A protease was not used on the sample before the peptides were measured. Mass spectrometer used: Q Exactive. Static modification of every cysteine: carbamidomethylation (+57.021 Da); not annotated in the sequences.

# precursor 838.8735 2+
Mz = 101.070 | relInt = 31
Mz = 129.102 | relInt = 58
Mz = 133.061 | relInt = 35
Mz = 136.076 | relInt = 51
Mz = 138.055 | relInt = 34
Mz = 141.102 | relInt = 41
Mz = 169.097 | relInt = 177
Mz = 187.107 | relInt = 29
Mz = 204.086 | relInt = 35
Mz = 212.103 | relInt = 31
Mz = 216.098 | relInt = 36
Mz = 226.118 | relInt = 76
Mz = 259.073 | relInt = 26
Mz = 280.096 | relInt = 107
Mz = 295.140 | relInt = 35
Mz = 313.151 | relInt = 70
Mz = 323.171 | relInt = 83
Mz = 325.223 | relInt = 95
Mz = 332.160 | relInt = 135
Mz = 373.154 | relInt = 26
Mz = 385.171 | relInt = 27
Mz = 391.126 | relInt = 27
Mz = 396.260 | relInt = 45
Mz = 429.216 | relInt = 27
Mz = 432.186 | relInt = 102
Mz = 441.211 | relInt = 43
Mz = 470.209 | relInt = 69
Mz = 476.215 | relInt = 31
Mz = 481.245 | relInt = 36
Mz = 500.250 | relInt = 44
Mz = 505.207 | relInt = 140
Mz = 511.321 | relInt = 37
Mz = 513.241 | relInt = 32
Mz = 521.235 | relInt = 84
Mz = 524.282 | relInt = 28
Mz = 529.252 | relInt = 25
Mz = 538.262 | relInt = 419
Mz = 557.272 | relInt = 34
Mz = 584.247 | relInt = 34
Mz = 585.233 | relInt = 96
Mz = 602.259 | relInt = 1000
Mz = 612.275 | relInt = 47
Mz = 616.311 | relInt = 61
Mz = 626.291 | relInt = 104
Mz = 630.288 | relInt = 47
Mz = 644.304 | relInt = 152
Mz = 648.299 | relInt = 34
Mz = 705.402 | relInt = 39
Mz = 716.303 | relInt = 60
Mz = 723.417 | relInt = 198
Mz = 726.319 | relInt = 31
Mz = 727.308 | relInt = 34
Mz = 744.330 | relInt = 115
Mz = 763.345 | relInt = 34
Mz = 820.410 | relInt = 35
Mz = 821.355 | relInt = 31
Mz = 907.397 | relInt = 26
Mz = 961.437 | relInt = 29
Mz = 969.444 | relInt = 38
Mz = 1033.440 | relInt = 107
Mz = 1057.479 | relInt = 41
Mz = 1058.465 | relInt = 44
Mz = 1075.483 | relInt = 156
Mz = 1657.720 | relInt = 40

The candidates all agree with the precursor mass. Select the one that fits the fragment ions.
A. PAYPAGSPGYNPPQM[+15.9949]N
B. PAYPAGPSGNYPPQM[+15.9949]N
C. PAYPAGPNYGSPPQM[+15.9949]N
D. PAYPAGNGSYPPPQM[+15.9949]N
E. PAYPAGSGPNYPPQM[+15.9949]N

The answer is A. b and y ions with a match: 14 for A, 10 for B, 10 for C, 10 for D and 12 for E.

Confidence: 0.99
Peak labels: 101.070 = Imm-Q, 133.061 = y1, 136.076 = Imm-Y, 141.102 = a2, 169.097 = b2, 212.103 = NP internal, 216.098 = y2-CH4SO, 226.118 = PQ internal, 280.096 = y2, 313.151 = PAGS internal, 323.171 = PPQ internal, 332.160 = b3, 373.154 = PQM[+15.9949] internal, 391.126 = y3-NH3, 429.216 = b4, 432.186 = PGYN internal, 441.211 = y4-CH4SO, 470.209 = PPQM[+15.9949] internal, 500.250 = b5, 505.207 = y4, 538.262 = y5-CH4SO, 557.272 = b6, 585.233 = y5-NH3, 602.259 = y5, 616.311 = a7, 626.291 = b7-H2O, 644.304 = b7, 716.303 = y6, 961.437 = b10, 969.444 = y9-CH4SO, 1033.440 = y9, 1057.479 = b11-H2O, 1058.465 = b11-NH3, 1075.483 = b11